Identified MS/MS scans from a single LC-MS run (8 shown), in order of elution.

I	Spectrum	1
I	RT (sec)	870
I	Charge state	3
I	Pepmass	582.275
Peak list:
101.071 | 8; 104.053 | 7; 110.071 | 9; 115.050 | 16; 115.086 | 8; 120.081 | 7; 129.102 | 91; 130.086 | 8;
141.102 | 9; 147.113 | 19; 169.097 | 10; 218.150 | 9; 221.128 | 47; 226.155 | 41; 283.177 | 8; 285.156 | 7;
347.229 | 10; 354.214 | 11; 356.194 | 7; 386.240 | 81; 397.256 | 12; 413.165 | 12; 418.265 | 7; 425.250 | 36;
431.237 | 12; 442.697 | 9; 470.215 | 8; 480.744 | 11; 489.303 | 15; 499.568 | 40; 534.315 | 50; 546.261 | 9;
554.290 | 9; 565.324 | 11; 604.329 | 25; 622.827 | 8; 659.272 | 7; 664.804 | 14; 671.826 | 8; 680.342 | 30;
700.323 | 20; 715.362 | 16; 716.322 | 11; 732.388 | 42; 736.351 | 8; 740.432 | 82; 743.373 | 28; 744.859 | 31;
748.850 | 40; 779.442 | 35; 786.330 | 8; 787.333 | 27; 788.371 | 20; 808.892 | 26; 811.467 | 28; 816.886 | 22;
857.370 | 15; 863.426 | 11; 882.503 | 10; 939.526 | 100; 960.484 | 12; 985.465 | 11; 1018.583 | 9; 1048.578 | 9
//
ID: TFPAEDVKACHDAGQR (prob. 90%)
Cleavages seen: 8 of 15; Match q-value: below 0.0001; Source protein: Pyridoxal phosphate homeostasis protein (Amuc_1763, B2UMM5)
Matched peaks: imm(Q) (101.071), imm(H) (110.071), imm(F) (120.081), a2 (221.128), y4 (431.237), y14³⁺ (499.568), b5 (546.261), y12²⁺ (664.804), y13²⁺ (700.323), y14²⁺ (748.850), y7 (786.330), y8 (857.370), y9 (985.465)
Likely co-fragmented peptide: GGGSEDRQPMQDAASLK (3+), giving b2 (115.050), y1 (147.113), y3 (347.229), y4 (418.265), y5 (489.303), y6 (604.329), b7 (659.272), y7 (732.388), b8 (787.333), y8 (863.426), y9 (960.484)

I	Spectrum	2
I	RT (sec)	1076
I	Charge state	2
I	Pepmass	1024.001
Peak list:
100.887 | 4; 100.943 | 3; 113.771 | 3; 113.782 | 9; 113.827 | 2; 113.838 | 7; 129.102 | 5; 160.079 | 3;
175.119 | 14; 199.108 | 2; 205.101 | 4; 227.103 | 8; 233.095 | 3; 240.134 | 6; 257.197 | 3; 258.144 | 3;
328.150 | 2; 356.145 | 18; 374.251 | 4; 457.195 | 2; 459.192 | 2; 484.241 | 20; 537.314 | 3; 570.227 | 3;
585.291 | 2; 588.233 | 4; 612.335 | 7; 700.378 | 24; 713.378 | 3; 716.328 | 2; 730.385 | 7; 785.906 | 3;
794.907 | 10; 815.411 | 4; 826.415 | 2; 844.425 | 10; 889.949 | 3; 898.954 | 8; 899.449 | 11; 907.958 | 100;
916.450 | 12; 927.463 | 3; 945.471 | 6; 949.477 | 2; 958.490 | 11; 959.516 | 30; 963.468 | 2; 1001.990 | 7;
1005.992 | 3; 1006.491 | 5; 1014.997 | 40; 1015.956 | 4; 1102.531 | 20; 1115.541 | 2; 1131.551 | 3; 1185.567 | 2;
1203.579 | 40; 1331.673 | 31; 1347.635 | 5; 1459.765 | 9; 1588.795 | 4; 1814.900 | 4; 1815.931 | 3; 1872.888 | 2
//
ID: MTPEEKKTWTDYYAKR (prob. 99%)
Cleavages seen: 13 of 15; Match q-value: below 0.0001; Source protein: Sulfatase (Amuc_1074, B2UR15)
Matched peaks: y1 (175.119), int. TP (199.108), a2 (205.101), int. PE (227.103), b2 (233.095), int. EK-H2O (240.134), int. KK (257.197), int. EK (258.144), int. TPE (328.150), int. PEE (356.145), y3 (374.251), int. TPEE (457.195), b4 (459.192), int. PEEK (484.241), y4 (537.314), b5-H2O (570.227), b5 (588.233), int. PEEKK (612.335), y5 (700.378), int. PEEKKT (713.378), b6 (716.328), y11²⁺ (730.385), y12-H2O²⁺ (785.906), y12²⁺ (794.907), y6 (815.411), b7-H2O (826.415), b7 (844.425), y14-H2O²⁺ (898.954), y14-NH3²⁺ (899.449), y14²⁺ (907.958), y7 (916.450), b8-H2O (927.463), b8 (945.471), y15-H2O²⁺ (949.477), y15²⁺ (958.490), precursor-H2O²⁺ (1014.997), y8 (1102.531), b9 (1131.551), y9-H2O (1185.567), y9 (1203.579), y10 (1331.673), b11 (1347.635), y11 (1459.765), y12 (1588.795), y14 (1814.900), b15 (1872.888)

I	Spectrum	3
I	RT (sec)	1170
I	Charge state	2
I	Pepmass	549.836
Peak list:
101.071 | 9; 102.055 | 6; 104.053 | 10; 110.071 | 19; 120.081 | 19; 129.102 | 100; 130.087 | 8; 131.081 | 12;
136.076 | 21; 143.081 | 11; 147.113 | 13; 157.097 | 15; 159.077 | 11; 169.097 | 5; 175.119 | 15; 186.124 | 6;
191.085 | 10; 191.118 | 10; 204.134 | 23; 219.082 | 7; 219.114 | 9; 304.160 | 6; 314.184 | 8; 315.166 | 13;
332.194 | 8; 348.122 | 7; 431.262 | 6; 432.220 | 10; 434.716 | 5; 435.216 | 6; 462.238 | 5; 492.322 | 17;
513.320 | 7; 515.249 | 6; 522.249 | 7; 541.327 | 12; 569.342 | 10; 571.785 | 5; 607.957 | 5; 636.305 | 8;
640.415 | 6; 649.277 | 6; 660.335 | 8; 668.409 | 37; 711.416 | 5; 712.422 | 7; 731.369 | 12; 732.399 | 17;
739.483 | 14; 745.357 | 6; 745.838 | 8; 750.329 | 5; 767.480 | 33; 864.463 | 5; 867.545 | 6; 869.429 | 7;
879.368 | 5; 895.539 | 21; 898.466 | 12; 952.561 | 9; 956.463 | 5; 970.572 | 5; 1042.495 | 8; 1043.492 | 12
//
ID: DRLALVVQGK (prob. 99%)
Cleavages seen: 6 of 9; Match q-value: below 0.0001; Source protein: SecDF P1 head subdomain domain-containing protein (Amuc_2142, B2UPS2)
Matched peaks: imm(Q) (101.071), y1-H2O (129.102), y1-NH3 (130.087), y1 (147.113), y2-H2O (186.124), y2 (204.134), y3-H2O (314.184), y3-NH3 (315.166), y3 (332.194), y4 (431.262), y9²⁺ (492.322), precursor-NH3²⁺ (541.327), b5 (569.342), a6 (640.415), b6 (668.409), a7 (739.483), b7 (767.480), a8 (867.545), b8 (895.539), b9 (952.561)
Likely co-fragmented peptide: GVSMEVSSHALDQER (3+), giving b2 (157.097), y1 (175.119), y2 (304.160), y3 (432.220), y5 (660.335), y6 (731.369), y9 (1042.495)

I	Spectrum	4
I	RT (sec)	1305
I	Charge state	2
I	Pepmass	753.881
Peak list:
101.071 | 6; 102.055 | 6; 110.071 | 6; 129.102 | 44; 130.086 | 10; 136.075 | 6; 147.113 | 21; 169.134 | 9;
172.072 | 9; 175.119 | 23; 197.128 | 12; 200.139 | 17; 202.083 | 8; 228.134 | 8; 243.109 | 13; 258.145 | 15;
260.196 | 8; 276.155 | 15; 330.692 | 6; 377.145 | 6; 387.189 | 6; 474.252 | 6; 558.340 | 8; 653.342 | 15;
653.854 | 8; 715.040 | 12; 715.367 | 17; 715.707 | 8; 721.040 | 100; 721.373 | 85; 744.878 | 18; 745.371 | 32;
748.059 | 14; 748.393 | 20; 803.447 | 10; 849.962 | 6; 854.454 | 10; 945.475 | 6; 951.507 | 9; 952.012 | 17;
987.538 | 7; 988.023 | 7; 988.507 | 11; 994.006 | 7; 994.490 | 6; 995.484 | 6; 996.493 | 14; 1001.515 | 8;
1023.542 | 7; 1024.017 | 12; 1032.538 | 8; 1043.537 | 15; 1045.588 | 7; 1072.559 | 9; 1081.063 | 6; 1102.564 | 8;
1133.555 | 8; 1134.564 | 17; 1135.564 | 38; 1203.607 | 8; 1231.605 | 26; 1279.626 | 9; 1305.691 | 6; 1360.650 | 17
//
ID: NLNGLRGEFTEEK (prob. 99%)
Cleavages seen: 7 of 12; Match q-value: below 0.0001; Source protein: Uncharacterized protein (Amuc_1229, B2URG9)
Matched peaks: imm(E) (102.055), y1-H2O (129.102), y1-NH3 (130.086), y1 (147.113), a2 (200.139), b2 (228.134), y2-H2O (258.145), y2 (276.155), y3-H2O (387.189), precursor-H2O²⁺ (744.878), precursor-NH3²⁺ (745.371), b8 (854.454), y8 (995.484), b9 (1001.515), b10 (1102.564), a11 (1203.607), b11 (1231.605), y11 (1279.626), b12 (1360.650)

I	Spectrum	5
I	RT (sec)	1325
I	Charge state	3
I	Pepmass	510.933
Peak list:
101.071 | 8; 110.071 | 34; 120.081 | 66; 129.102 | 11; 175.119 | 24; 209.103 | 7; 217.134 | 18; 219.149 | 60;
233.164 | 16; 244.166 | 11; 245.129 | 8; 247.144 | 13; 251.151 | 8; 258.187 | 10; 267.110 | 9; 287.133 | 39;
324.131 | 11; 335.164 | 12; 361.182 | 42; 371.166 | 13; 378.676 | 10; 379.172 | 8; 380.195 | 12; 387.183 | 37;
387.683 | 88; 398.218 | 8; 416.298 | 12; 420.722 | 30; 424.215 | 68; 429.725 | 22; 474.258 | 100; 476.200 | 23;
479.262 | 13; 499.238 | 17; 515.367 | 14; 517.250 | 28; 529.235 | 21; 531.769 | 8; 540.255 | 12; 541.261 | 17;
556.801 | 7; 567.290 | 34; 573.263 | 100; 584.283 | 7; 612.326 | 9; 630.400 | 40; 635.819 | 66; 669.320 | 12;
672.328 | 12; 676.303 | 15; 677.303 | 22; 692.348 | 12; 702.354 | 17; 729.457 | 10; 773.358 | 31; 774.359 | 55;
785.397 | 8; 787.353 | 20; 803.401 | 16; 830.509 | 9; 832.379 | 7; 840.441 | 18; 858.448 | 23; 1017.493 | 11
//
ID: FLHADVRDASLMR (prob. 98%)
Cleavages seen: 5 of 12; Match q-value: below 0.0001; Source protein: dTDP-glucose 4,6-dehydratase (Amuc_0209, B2UMA4)
Matched peaks: imm(H) (110.071), imm(F) (120.081), y1 (175.119), a2 (233.164), y4-NH3²⁺ (245.129), int. HAD (324.131), b3 (398.218), y11³⁺ (424.215), y8²⁺ (474.258), y9²⁺ (531.769), y10²⁺ (567.290), b5 (584.283), y11²⁺ (635.819)
Likely co-fragmented peptide: EHIHILDVPDGER (3+), giving b2 (267.110), y3 (361.182), b3 (380.195), b4 (517.250), y5 (573.263), y6 (672.328), y7 (787.353), b7 (858.448)

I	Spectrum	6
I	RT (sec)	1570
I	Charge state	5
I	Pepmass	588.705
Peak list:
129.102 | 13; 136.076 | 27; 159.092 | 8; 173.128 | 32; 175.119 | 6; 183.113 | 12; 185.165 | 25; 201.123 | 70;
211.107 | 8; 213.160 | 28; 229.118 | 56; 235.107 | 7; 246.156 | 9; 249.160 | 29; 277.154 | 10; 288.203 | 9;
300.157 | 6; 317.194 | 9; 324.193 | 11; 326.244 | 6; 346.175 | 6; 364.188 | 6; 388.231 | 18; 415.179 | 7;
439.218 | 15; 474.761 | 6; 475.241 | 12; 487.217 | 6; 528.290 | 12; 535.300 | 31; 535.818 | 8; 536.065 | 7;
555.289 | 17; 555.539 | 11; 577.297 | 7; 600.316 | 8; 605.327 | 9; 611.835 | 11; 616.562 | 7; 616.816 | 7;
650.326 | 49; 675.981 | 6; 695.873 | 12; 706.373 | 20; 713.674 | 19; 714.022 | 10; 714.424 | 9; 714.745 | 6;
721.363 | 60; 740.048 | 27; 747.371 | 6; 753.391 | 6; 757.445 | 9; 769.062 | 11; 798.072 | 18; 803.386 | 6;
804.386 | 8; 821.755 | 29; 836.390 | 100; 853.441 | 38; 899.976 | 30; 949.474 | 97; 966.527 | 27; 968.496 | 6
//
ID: LYSIASSPNAHPEQVHLCVGAVRYTAR (prob. 90%)
Cleavages seen: 10 of 26; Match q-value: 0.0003; Source protein: assimilatory sulfite reductase (NADPH) (Amuc_0631, B2UPJ1)
Matched peaks: imm(Y) (136.076), y1 (175.119), y2 (246.156), a2 (249.160), b2 (277.154), b3-H2O (346.175), b3 (364.188), y16³⁺ (600.316), y20³⁺ (740.048), y21³⁺ (769.062), y22³⁺ (798.072), y23³⁺ (821.755), y16²⁺ (899.976), y17²⁺ (968.496)
Likely co-fragmented peptide: EVLDADFAAAR (2+), giving b2 (229.118), y3 (317.194), y4 (388.231), y5 (535.300), y6 (650.326), y7 (721.363), y8 (836.390), y9 (949.474)

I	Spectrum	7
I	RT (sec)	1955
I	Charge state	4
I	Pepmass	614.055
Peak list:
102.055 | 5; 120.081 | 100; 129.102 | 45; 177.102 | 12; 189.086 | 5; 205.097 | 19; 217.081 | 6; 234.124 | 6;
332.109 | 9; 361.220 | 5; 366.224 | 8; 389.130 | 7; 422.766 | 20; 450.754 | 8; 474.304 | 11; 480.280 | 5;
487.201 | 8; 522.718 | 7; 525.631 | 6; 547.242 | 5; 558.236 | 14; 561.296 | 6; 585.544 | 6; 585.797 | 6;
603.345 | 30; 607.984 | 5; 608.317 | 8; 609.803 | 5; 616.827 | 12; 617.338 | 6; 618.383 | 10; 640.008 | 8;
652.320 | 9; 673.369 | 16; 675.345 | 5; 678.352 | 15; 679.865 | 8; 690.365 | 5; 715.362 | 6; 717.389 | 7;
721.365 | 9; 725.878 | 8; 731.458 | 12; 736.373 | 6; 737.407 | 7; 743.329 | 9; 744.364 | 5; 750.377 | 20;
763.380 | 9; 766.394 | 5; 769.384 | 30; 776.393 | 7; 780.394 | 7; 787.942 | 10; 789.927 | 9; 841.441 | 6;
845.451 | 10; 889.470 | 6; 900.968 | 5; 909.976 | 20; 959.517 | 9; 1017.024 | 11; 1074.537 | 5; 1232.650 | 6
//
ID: FGSEDVEDTKLSADDLKELVSR (prob. 99%)
Cleavages seen: 16 of 21; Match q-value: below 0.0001; Source protein: Pyruvate, phosphate dikinase (Amuc_1974, B2UNS1)
Matched peaks: imm(E) (102.055), imm(F) (120.081), a2 (177.102), int. SE-CO (189.086), b2 (205.097), int. SE (217.081), int. SED (332.109), y3 (361.220), y6²⁺ (366.224), int. GSED (389.130), y7²⁺ (422.766), y4 (474.304), y8²⁺ (480.280), y14³⁺ (525.631), y5 (603.345), y11-NH3²⁺ (608.317), precursor-NH3⁴⁺ (609.803), y11²⁺ (616.827), y17³⁺ (640.008), y12²⁺ (673.369), y18³⁺ (678.352), y19³⁺ (721.365), y20³⁺ (750.377), y21³⁺ (769.384), y14²⁺ (787.942), y15²⁺ (845.451), y16-H2O²⁺ (900.968), y16²⁺ (909.976), y17²⁺ (959.517), y18²⁺ (1017.024), y11 (1232.650)

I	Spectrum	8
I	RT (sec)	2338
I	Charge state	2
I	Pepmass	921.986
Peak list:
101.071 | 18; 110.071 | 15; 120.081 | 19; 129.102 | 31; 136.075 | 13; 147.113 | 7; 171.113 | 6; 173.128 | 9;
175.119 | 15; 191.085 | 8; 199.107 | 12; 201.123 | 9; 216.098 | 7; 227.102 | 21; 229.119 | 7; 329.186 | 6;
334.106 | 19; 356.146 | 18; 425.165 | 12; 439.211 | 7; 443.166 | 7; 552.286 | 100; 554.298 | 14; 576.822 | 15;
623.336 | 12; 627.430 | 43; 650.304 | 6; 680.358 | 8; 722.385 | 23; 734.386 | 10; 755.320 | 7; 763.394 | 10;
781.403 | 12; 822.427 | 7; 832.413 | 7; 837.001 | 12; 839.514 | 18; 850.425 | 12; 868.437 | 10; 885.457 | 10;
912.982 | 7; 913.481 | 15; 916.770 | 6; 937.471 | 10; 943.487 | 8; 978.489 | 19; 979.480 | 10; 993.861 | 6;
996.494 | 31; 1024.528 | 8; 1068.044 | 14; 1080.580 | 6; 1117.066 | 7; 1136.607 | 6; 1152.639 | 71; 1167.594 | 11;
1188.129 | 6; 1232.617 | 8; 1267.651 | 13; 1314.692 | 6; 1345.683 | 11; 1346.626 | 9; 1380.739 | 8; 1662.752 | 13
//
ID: SIQAELEQAERELAQK (prob. 90%)
Cleavages seen: 5 of 15; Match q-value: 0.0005; Source protein: Chromosome partition protein Smc (Amuc_0706, B2UQ08)
Matched peaks: imm(Q) (101.071), y1-H2O (129.102), y1 (147.113), a2 (173.128), b2 (201.123), b3 (329.186), y12²⁺ (722.385), precursor-H2O²⁺ (912.982), precursor-NH3²⁺ (913.481), y11 (1314.692)
Likely co-fragmented peptide: LGMHLAGTSQPEESISYFDEILDPSEPDPVRKK (4+), giving b2 (171.113), b4 (439.211), b6 (623.336), y5 (627.430), b7 (680.358), b8 (781.403), y7 (839.514), b9 (868.437), b10 (996.494), y10 (1152.639)

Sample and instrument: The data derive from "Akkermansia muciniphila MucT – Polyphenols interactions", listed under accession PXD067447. The sample was sourced from Akkermansia muciniphila ATCC BAA-835. The study examines how the gut bacterium Akkermansia muciniphila MucT adapts at the proteome level to dietary proanthocyanidins, with attention to iron acquisition and xenosiderophore uptake. Cultures were grown in basal medium with cranberry PACs, grape skin PACs, urolithin A or a vehicle control, in triplicate, and harvested after 12 and 21 hours. Cleavage enzyme: trypsin. These are HCD spectra acquired on Orbitrap Exploris 480.